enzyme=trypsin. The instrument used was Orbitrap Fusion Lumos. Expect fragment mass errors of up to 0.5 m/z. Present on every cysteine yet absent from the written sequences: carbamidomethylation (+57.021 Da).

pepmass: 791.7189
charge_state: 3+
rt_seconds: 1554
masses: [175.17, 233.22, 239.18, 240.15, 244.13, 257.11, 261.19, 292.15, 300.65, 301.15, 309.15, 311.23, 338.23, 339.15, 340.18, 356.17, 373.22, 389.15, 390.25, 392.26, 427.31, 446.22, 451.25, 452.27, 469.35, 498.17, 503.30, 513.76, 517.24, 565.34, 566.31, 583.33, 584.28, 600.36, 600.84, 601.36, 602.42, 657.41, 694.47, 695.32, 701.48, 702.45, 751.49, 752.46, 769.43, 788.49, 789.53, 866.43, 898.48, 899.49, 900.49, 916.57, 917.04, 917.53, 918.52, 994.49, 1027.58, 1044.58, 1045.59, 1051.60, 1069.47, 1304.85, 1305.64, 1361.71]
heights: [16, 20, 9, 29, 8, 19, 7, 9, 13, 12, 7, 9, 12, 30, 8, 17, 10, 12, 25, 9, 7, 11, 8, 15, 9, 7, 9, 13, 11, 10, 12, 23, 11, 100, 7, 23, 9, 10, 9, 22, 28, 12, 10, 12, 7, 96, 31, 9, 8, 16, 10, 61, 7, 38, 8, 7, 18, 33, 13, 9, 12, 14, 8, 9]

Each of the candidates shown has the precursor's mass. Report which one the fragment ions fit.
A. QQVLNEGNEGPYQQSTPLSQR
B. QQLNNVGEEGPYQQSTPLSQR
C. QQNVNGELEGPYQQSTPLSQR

A.

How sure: very high
Explained peaks:
  175.17 y1
  239.18 b2-H2O
  240.15 b2-NH3
  257.11 b2
  338.23 b3-H2O
  339.15 b3-NH3
  356.17 b3
  373.22 y3-NH3
  390.25 y3
  451.25 b4-H2O
  452.27 b4-NH3
  469.35 b4
  503.30 y4
  565.34 b5-H2O
  566.31 b5-NH3
  583.33 b5
  584.28 b5 isotope
  600.36 y5
  694.47 b6-H2O
  695.32 b6-NH3
  701.48 y6
  702.45 y6 isotope
  751.49 b7-H2O
  752.46 b7-NH3
  769.43 b7
  788.49 y7
  789.53 y7 isotope
  866.43 b8-NH3
  898.48 y8-H2O
  899.49 y8-NH3
  900.49 y8-NH3 isotope
  916.57 y8
  994.49 b9-H2O
  1044.58 y9
  1045.59 y9 isotope
  1069.47 b10
  1304.85 y11
  1361.71 y12